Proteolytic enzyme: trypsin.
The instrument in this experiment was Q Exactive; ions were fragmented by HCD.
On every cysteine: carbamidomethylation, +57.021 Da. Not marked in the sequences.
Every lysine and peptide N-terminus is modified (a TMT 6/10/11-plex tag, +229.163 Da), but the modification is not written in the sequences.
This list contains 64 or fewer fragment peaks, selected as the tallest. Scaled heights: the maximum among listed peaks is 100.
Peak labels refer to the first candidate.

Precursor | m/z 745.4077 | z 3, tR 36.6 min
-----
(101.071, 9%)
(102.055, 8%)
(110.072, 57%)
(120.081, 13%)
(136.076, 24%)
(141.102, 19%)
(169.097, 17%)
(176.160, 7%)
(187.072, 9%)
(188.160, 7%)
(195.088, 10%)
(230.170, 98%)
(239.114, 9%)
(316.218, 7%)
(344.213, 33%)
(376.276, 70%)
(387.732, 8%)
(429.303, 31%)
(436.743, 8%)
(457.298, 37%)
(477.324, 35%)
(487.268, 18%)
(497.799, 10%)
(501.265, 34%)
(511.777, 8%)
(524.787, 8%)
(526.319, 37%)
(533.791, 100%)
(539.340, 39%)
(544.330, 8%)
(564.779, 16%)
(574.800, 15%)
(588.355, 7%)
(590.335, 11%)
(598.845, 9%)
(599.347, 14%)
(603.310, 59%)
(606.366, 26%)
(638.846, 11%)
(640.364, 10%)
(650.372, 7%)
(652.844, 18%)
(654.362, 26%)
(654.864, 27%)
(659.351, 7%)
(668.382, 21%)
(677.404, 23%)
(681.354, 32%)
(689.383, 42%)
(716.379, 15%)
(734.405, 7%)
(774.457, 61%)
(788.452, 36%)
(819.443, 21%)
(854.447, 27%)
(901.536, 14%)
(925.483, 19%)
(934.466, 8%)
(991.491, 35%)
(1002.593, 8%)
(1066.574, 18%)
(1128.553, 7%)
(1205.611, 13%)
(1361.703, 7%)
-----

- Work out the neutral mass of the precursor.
  Using (m/z − 1.00728) × 3, the mass is 2233.201 Da.

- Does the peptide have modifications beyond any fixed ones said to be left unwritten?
  Nope.

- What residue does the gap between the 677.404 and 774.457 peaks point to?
  The residue mass of proline (P) is 97.053, which matches the gap of 97.053.

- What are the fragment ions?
  102.055,imm(E)
120.081,imm(F)
230.170,cleaved tag
376.276,y1+
387.732,y5++
436.743,b6++
477.324,y2+
501.265,b7++
574.800,b8++
588.355,y3-H2O+
603.310,b9++
606.366,y3+
652.844,b10++
677.404,y4+
681.354,b11++
774.457,y5+
1205.611,b9+
1361.703,b11+

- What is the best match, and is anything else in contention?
  RVSGENEFGVGVPAETK (90%)

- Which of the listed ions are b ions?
  b6, b7, b8, b9, b10 and b11.

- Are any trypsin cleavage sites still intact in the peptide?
  1, located after R1.

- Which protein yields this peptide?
  Titin (Ttn, A2ASS6), residues 28139 to 28155.

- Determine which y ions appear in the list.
  y1, y2, y3, y4 and y5.